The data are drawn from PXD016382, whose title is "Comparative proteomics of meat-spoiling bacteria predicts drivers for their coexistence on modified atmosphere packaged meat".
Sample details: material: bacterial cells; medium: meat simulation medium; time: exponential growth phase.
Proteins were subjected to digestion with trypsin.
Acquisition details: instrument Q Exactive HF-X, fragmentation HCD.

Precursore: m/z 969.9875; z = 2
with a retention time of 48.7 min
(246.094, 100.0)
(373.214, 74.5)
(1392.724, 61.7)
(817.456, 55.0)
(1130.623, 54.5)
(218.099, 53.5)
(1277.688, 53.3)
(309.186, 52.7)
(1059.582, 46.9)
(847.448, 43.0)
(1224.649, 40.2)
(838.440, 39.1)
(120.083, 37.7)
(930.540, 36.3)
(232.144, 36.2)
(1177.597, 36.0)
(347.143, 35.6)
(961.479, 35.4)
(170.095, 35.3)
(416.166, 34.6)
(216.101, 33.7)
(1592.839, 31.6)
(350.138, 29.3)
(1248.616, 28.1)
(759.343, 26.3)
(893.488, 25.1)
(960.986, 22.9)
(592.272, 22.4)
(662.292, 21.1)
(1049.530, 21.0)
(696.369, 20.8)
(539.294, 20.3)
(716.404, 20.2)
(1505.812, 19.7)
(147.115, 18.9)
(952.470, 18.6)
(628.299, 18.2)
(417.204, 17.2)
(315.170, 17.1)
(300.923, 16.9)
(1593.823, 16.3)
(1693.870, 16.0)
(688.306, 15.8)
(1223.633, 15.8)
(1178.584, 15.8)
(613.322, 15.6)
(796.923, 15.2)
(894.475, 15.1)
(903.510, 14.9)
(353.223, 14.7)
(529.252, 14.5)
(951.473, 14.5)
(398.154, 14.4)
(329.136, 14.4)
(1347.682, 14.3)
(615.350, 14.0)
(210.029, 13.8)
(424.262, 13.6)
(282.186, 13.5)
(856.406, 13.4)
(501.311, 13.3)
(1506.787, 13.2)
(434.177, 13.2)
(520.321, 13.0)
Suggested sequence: NMTSLDFAEITTNKPEK - secure
Modifications: none | Chemical formula: C83H135N21O30S | Theoretical neutral mass: 1937.9404 Da | Precursor mass error: +10.3 ppm | Matched intensity: 59% | Taxon: Brochothrix thermosphacta | Neutral mass: 1937.960 Da | Stretches of unproven order: N1-M2, P15-E16
Peaks accounted for:
147.12,y1
373.21,y3
501.31,y4
615.35,y5
716.40,y6
817.46,y7
930.54,y8
1059.58,y9
1130.62,y10
1277.69,y11
1392.72,y12
1505.81,y13
1592.84,y14
796.92,y14^2
847.45,y15^2
246.09,b2
347.14,b3
434.18,b4
662.29,b6
838.44,y15-18^2
329.14,b3-18
416.17,b4-18
529.25,b5-18
218.10,a2
960.99,precursor-18^2
961.48,precursor-17^2
216.10,internal TN
417.20,internal TSLD
120.08,Imm-F